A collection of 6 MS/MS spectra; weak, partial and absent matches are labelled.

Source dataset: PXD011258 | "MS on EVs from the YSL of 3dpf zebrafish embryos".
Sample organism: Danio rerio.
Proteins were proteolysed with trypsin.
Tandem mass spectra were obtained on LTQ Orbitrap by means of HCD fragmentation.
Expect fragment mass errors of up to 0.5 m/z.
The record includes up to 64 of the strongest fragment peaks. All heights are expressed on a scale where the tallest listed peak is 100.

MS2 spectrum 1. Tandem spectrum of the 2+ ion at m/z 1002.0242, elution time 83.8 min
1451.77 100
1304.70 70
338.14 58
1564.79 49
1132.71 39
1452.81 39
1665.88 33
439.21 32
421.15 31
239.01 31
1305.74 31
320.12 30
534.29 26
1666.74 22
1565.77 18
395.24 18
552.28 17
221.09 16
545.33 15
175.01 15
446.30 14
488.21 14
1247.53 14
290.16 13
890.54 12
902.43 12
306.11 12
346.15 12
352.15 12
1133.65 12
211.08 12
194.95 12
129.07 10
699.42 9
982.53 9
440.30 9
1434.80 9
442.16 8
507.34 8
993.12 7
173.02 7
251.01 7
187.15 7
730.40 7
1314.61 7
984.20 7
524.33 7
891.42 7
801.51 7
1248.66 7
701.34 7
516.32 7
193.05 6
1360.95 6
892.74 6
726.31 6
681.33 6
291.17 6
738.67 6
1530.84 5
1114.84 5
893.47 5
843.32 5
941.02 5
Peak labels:
y1 +R	175.01
y4 +ASL	446.30
y5 +V	545.33
y6 +K(+57.02)	730.40
y7 +C(+57.02)	890.54
y9 +EL	1132.71
y10 +D	1247.53
y11 +G	1304.70
y12 +F	1451.77
y12²⁺	726.31
y13 +L	1564.79
y14 +T	1665.88
y15²⁺ +H	902.43
b3 +SLH	338.14
b4 +T	439.21
b5 +L	552.28
b6 +F	699.42
y12-NH3	1434.80
b3-H2O	320.12
b4-H2O	421.15
b5-H2O	534.29
b6-H2O	681.33
b9-H2O	982.53
a2	173.02
a5	524.33
prec-H2O²⁺	993.12
b4+i	440.30
y7+i	891.42
y9+i	1133.65
y10+i	1248.66
y11+i	1305.74
y12+i	1452.81
y13+i	1565.77
y14+i	1666.74
Putative peptide: SLHTLFGDELC(+57.02)K(+57.02)VASLR
Reliability: moderate

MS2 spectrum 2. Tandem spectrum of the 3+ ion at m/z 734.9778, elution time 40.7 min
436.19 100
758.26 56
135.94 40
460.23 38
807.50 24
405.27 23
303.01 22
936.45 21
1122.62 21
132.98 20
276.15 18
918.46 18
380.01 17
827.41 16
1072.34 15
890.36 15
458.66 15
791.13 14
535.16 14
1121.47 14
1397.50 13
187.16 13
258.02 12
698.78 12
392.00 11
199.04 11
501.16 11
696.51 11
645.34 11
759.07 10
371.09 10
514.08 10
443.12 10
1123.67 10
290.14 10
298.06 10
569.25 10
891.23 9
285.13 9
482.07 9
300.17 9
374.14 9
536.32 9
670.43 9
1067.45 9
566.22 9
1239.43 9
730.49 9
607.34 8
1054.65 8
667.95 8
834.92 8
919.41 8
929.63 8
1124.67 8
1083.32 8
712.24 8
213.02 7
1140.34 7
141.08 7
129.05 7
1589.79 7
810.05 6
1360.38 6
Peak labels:
y2 +EK	276.15
y3 +C(+57.02)	436.19
y4 +V	535.16
y7 +SNA	807.50
y8 +E	936.45
y10 +GE	1122.62
y16²⁺	929.63
b3 +(+26.02)-YRN	460.23
b6 +PSN	758.26
b6²⁺	380.01
b7 +C(+57.02)	918.46
b11²⁺	698.78
b14²⁺ +SNA	834.92
y1-H2O	129.05
b3-NH3	443.12
a7	890.36
imm(Y)	135.94
b6+i	759.07
y10+i	1123.67
Putative peptide: (+26.02)-YRNPSNC(+57.02)YGEESNAVC(+57.02)EK
Reliability: high
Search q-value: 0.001; Order not shown by the fragments: Y1-R2, P4-N6, G9-E10, S12-A14, E17-K18

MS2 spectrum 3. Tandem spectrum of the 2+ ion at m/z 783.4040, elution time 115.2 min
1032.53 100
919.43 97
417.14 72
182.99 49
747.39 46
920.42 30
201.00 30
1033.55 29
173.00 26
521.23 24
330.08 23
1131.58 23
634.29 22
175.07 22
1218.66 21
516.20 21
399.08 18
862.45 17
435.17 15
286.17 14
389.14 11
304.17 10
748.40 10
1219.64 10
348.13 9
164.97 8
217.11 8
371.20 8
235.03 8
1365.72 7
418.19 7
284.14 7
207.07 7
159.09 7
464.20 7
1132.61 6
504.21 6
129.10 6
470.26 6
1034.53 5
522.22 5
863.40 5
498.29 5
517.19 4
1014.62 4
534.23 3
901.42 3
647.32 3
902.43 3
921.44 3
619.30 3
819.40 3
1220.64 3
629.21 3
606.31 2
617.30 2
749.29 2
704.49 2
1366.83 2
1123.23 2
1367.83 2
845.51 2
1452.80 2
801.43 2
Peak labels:
y1 +R	175.07
y4 +SAM	464.20
y5 +G	521.23
y6 +L	634.29
y7 +I	747.39
y8 +D	862.45
y9 +G	919.43
y10 +L	1032.53
y11 +V	1131.58
y12 +S	1218.66
y13 +F	1365.72
y14 +S	1452.80
b2 +(+42.01)-AS	201.00
b3 +F	348.13
b4 +S	435.17
b5 +V	534.23
b6 +L	647.32
b7 +G	704.49
b8 +D	819.40
y5-NH3	504.21
y6-NH3	617.30
y9-H2O	901.42
y10-H2O	1014.62
b2-H2O	182.99
b3-H2O	330.08
b4-H2O	417.14
b5-H2O	516.20
b6-H2O	629.21
b8-H2O	801.43
a2	173.00
a6	619.30
b5-H2O+i	517.19
y5+i	522.22
y7+i	748.40
y8+i	863.40
y9+i	920.42
y10+i	1033.55
y11+i	1132.61
y12+i	1219.64
y13+i	1366.83
Putative peptide: (+42.01)-ASFSVLGDILGSAMR
Reliability: high
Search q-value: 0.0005; Order not shown by the fragments: S12-M14

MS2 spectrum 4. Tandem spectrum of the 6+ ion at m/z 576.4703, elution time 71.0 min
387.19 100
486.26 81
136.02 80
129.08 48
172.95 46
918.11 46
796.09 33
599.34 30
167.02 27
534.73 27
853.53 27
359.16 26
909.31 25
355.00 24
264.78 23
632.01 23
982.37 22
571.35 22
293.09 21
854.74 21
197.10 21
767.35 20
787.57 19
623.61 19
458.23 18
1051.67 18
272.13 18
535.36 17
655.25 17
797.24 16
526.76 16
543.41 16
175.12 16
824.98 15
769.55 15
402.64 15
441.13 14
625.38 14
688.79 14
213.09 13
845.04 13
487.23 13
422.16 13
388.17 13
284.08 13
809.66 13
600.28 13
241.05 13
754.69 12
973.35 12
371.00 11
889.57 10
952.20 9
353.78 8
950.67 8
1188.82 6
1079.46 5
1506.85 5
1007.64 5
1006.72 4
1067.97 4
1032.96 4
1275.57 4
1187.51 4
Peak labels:
y1 +R	175.12
y2 +P	272.13
y4²⁺ +QK	264.78
y5 +P	625.38
y9²⁺	632.01
y13²⁺	853.53
y14²⁺ +E	918.11
y15²⁺ +K	982.37
y15³⁺	655.25
b3 +RTE	387.19
b4 +V	486.26
b5 +L	599.34
b7 +TS	787.57
y8-NH3	1051.67
b2-NH3	241.05
b7-H2O	769.55
a1	129.08
a3	359.16
a4	458.23
a5	571.35
y8²⁺ or b14-H2O³⁺	534.73
y12²⁺ or b20³⁺	796.09
imm(Y)	136.02
b3+i	388.17
b4+i	487.23
b5+i	600.28
Putative peptide: RTEVLTSLYEEAVKEDNTIH(+57.02)WTRPQKPR
Reliability: low
Not ruled out: RTEVLTSLYEEAVK(+57.02)EDNTIHWTRPQKPR [very low]

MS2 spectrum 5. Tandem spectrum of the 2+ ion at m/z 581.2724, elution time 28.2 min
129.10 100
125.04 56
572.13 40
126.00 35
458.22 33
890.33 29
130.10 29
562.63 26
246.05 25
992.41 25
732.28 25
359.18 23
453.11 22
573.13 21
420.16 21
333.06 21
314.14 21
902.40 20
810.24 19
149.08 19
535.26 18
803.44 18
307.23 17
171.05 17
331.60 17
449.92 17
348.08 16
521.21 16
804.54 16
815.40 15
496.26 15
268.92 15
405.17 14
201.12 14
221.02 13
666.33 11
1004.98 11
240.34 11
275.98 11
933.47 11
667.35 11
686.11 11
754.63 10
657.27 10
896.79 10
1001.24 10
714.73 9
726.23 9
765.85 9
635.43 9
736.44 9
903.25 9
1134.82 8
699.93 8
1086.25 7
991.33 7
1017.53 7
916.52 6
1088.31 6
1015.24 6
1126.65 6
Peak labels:
y3 +C(+57.02)IK	420.16
y4 +D	535.26
y5 +M	666.33
y6 +H	803.44
y7 +S	890.33
y8 +T	991.33
b1 +(+42.01)-K	171.05
b3 +TS	359.18
b4 +H	496.26
b7 +MDC(+57.02)	902.40
b8 +I	1015.24
y1-H2O	129.10
prec-H2O²⁺	572.13
b7+i	903.25
Putative peptide: (+42.01)-KTSHMDC(+57.02)IK
Reliability: moderate
Not ruled out: K(+42.01)TSHMDC(+57.02)IK [very low]

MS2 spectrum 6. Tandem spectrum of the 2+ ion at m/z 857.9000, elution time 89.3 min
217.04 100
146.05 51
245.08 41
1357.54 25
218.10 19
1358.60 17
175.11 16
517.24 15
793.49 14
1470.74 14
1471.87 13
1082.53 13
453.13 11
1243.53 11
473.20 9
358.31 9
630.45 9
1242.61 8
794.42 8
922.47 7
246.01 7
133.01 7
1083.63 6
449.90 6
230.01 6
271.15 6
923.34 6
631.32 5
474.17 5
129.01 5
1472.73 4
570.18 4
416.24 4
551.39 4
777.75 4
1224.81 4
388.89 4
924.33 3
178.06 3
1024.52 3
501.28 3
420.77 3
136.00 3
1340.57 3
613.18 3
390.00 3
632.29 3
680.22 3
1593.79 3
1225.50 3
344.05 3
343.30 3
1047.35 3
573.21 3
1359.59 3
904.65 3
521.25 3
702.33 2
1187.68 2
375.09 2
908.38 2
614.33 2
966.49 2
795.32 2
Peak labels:
y1 +R	175.11
y3 +QL	416.24
y4 +T	517.24
y5 +I	630.45
y6 +Y	793.49
y8 +C(+57.02)E	1082.53
y9 +C(+57.02)	1242.61
y10 +D	1357.54
y11 +L	1470.74
b2 +(+26.02)-AF	245.08
b3 +L	358.31
b4 +D	473.20
y2-NH3	271.15
y7-H2O	904.65
y9-NH3	1225.50
y10-NH3	1340.57
a2	217.04
imm(Y)	136.00
y6+i	794.42
y8+i	1083.63
y10+i	1358.60
y11+i	1471.87
Putative peptide: (+26.02)-AFLDC(+57.02)C(+57.02)EYITQLR
Reliability: high
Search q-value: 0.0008; Order not shown by the fragments: A1-F2, C6-E7, Q11-L12